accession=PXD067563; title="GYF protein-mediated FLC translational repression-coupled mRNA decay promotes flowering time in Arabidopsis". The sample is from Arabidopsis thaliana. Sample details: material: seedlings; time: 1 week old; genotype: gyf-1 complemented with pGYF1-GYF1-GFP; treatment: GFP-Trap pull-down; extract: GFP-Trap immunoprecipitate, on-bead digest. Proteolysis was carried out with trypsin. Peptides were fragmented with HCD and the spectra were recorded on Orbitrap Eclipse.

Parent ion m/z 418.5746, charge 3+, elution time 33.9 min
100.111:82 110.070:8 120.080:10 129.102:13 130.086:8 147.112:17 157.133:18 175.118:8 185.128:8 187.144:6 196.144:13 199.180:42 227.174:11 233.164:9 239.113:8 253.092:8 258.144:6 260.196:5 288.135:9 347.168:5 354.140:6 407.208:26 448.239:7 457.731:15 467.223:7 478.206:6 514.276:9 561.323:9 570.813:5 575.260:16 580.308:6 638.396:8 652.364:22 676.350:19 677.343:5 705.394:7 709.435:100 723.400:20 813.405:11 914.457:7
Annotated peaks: y1 147.112; y4 448.239; y5 561.323; y6 676.350; y7 813.405; y7 2+ 407.208; y8 914.457; y8 2+ 457.731; y9 2+ 514.276; y10 2+ 570.813; b2 227.174; y1-H2O 129.102; y1-NH3 130.086; y2-H2O 258.144; a2 199.180; internal-THD 354.140; internal-LTHD 467.223; imm H 110.070
Putative IDs:
1. LLLTHDIATEK 0.99
Chemical formula: C56H96N14O18; Precursor mass error: -0.6 ppm; Intensity explained: 37%; Bond coverage: 8 of 10; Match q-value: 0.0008